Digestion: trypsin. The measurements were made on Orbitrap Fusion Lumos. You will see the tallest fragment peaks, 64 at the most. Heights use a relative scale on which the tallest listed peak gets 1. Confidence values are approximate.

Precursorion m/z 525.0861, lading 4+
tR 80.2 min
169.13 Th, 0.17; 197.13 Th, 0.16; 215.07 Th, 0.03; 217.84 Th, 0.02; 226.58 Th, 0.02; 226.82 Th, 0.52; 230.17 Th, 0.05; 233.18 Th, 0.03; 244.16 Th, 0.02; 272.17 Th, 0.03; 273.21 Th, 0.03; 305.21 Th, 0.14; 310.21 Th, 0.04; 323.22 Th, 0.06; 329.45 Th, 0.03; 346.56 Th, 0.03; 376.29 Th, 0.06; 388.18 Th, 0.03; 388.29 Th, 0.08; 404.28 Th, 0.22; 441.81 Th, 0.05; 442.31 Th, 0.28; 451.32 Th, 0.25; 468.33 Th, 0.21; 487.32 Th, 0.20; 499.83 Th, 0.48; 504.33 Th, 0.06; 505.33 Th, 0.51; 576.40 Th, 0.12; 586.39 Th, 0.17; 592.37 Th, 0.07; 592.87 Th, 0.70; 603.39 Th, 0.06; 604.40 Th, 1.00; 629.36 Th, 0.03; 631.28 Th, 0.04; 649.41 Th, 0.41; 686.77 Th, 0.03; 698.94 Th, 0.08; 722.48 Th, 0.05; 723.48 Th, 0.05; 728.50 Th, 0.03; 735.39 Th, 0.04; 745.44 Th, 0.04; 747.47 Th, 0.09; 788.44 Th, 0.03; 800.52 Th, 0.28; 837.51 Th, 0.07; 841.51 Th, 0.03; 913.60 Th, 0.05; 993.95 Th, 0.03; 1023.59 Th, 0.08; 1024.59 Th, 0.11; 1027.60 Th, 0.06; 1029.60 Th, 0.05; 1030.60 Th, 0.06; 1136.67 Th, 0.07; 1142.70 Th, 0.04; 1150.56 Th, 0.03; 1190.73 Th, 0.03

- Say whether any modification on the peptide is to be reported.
  Yes, the peptide has a TMTpro tag on the N-terminus, a TMTpro tag on K9 and a TMTpro tag on K10.

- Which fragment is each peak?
  y1 451.32, y2++ 442.31, y3++ 499.83, y4++ 592.87, y5++ 649.41, y6++ 698.94, y7++ 747.47, b1 404.28, b2 505.33, b3 604.40, b5 800.52, b6 913.60, b2-H2O 487.32, b3-H2O 586.39, a1 376.29, a3 576.40, int. VP-CO 169.13, int. VP 197.13, int. PVL 310.21, intact tag 305.21

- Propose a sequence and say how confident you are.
  - [TMTpro]-VTVPVLWDK[TMTpro]K[TMTpro] (confident, 99%)

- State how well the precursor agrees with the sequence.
  A theoretical m/z of 525.0868 puts the error at -1.3 ppm.